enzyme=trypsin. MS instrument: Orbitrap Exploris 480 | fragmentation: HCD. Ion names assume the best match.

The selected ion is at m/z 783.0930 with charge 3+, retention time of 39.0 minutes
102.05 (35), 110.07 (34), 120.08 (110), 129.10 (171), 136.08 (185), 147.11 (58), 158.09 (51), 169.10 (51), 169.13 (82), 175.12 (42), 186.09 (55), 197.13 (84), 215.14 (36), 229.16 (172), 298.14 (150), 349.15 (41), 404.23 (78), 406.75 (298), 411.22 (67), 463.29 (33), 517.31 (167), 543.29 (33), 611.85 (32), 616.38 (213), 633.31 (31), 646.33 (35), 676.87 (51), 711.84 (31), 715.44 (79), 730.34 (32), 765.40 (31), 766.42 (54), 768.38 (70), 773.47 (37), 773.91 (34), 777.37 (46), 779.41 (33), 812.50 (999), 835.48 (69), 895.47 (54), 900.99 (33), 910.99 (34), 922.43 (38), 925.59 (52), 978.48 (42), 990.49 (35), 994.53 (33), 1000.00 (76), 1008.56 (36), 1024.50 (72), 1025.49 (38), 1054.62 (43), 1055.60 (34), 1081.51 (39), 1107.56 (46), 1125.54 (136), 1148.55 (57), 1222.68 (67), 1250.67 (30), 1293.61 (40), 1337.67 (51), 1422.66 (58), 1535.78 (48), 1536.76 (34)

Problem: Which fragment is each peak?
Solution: [(102.05, "immonium E"), (120.08, "immonium F"), (136.08, "immonium Y"), (158.09, "y1-NH3"), (169.10, "internal-PA"), (169.13, "internal-PV-CO"), (175.12, "y1"), (197.13, "internal-PV"), (298.14, "internal-PAE"), (404.23, "y4"), (406.75, "y8 2+"), (411.22, "internal-PAEL"), (463.29, "y9 2+"), (517.31, "y5"), (611.85, "y12 2+"), (616.38, "y6"), (711.84, "b12 2+"), (715.44, "y7"), (768.38, "b13 2+"), (812.50, "y8"), (895.47, "b7"), (925.59, "y9"), (1024.50, "b8"), (1054.62, "y10"), (1125.54, "b9"), (1293.61, "b11"), (1422.66, "b12"), (1535.78, "b13")]

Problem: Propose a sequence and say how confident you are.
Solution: FKYLEDVETPAELPVVISAAR (confidence 99%)

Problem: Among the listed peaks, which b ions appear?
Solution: b7, b8, b9, b11, b12 and b13.

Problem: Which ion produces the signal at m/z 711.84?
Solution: You are looking at b12 2+ at m/z 711.84, which corresponds to the first 12 residues (FKYLEDVETPAE), charge 2+.

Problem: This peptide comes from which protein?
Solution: Glucomannan 4-beta-mannosyltransferase (Celly_0819, F0RCW4, Cellulophaga lytica), residues 257 to 277.

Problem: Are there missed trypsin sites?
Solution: Count: 1. Location: after K2.